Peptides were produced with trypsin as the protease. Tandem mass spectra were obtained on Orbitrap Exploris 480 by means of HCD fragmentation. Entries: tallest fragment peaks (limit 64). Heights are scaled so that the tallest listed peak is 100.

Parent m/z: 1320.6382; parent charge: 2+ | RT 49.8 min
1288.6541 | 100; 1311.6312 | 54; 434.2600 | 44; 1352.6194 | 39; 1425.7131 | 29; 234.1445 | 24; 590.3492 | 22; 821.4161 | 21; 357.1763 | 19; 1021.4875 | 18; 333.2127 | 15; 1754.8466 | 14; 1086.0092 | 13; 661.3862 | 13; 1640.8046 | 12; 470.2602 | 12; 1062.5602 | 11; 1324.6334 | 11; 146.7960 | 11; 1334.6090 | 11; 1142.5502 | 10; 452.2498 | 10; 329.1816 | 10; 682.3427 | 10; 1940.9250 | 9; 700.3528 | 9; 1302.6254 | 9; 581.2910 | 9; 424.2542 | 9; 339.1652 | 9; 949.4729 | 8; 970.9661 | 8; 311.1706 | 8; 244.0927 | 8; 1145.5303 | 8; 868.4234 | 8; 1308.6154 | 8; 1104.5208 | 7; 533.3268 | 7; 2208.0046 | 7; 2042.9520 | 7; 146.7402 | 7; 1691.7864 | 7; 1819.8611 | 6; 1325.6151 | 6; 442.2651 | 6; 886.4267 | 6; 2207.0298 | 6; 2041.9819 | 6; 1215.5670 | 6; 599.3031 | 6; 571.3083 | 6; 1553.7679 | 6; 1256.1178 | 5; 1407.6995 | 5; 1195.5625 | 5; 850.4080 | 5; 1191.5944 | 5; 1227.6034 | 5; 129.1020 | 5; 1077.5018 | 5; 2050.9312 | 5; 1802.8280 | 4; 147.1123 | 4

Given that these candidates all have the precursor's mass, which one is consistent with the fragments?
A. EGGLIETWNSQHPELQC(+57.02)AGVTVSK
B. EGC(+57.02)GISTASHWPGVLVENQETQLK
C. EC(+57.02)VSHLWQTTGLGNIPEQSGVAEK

A: EGGLIETWNSQHPELQC(+57.02)AGVTVSK.

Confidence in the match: 0.99
Fragment ions: 129.1020 is y1-H2O+, 147.1123 is y1+, 234.1445 is y2+, 244.0927 is b3+, 329.1816 is a4+, 333.2127 is y3+, 339.1652 is b4-H2O+, 357.1763 is b4+, 434.2600 is y4+, 442.2651 is a5+, 452.2498 is b5-H2O+, 470.2602 is b5+, 533.3268 is y5+, 571.3083 is a6+, 581.2910 is b6-H2O+, 590.3492 is y6+, 599.3031 is b6+, 661.3862 is y7+, 682.3427 is b7-H2O+, 700.3528 is b7+, 821.4161 is y8+, 868.4234 is b8-H2O+, 886.4267 is b8+, 949.4729 is y9+, 970.9661 is y17++, 1021.4875 is y18++, 1062.5602 is y10+, 1077.5018 is y19-NH3++, 1086.0092 is y19++, 1142.5502 is y20++, 1145.5303 is b21-H2O++, 1191.5944 is y11+, 1195.5625 is b22-NH3++, 1215.5670 is b11+, 1227.6034 is y22++, 1256.1178 is y23++, 1288.6541 is y12+, 1311.6312 is prec-H2O++, 1324.6334 is a12+, 1334.6090 is b12-H2O+, 1352.6194 is b12+, 1407.6995 is y13-H2O+, 1425.7131 is y13+, 1553.7679 is y14+, 1640.8046 is y15+, 1691.7864 is b15+, 1754.8466 is y16+, 1802.8280 is b16-NH3+, 1819.8611 is b16+, 1940.9250 is y17+, 2041.9819 is y18+, 2050.9312 is b18+, 2207.0298 is b20+